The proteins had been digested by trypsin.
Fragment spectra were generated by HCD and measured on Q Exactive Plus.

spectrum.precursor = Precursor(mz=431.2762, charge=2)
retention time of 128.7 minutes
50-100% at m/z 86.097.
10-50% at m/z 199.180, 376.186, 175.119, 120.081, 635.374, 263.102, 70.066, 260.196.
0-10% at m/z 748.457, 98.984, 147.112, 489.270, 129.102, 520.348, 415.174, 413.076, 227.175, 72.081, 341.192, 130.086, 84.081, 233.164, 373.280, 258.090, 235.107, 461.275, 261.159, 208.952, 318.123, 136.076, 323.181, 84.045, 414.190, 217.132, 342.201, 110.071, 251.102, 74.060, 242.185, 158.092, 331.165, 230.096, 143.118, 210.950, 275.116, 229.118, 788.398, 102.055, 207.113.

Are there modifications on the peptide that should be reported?
No modifications to list.

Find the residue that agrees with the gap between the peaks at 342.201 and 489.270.
The match is phenylalanine (F): gap 147.069, residue mass 147.068.

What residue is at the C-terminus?
That is lysine (K).

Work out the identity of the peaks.
mz,ion
147.11,y1
260.20,y2
373.28,y3
520.35,y4
635.37,y5
748.46,y6
227.18,b2
342.20,b3
489.27,b4
129.10,y1-H2O
130.09,y1-NH3
242.19,y2-H2O
199.18,a2
461.28,a4
229.12,LD internal
233.16,FL-CO internal
235.11,DF-CO internal
261.16,FL internal
263.10,DF internal
376.19,LDF internal
84.08,imm(K-NH3)
86.10,imm(L/I)
120.08,imm(F)

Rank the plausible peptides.
LLDFLIK
Conf.: 0.85
Alternative assignments: LLDFILK (0.10)
The I/L forms fit the peaks equally well.